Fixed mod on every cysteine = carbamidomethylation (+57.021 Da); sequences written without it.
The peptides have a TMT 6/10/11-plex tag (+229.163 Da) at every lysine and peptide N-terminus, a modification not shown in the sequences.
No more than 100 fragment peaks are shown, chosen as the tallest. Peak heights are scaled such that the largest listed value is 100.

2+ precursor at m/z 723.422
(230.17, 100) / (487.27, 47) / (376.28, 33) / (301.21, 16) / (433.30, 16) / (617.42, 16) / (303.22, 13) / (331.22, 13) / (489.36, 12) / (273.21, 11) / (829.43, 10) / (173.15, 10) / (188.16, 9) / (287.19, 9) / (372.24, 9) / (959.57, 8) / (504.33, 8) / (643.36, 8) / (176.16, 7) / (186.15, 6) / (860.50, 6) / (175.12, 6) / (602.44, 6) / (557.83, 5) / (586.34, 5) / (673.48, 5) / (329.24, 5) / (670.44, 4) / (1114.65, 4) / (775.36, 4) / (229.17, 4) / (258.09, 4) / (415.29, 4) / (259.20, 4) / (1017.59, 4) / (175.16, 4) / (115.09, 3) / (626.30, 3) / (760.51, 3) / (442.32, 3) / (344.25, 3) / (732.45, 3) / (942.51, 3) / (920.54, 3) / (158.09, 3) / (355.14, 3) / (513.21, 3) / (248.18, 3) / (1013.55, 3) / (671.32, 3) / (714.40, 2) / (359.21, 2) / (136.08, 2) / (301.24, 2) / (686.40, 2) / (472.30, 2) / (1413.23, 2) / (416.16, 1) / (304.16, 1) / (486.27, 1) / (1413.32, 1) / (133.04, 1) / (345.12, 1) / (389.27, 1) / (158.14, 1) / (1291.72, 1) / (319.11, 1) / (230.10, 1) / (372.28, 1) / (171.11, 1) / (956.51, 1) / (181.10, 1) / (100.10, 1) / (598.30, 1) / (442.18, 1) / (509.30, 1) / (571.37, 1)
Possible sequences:
#1 AADVGADLAGK [99%]
PTMs: only the fixed ones | Cleavages seen: 10 of 10 | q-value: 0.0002 | Precursor neutral mass: 1444.829 Da | Order taken from the database: none
Ions assigned: intact tag at 230.17; a1 at 273.21; b1 at 301.21; a2 at 344.25; b2 at 372.24; y1 at 376.28; y2-H2O at 415.29; y2 at 433.30; b3 at 487.27; y3 at 504.33; b4 at 586.34; y4 at 617.42; b5 at 643.36; a6 at 686.40; b6 at 714.40; y5 at 732.45; b7 at 829.43; y7 at 860.50; b8 at 942.51; y8 at 959.57; b9 at 1013.55
Probably co-isolated: TPPCSALIK (2+, m/z 722.94): y2 at 489.36; y3 at 602.44; y4 at 673.48; y5 at 760.51; y6 at 920.54; b7 at 956.51; y7 at 1017.59; y8 at 1114.65

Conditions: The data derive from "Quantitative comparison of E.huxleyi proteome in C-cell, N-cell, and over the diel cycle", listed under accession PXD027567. Material from Emiliania huxleyi was analysed. The digestion used trypsin. Fragmentation: HCD; instrument: Q Exactive HF.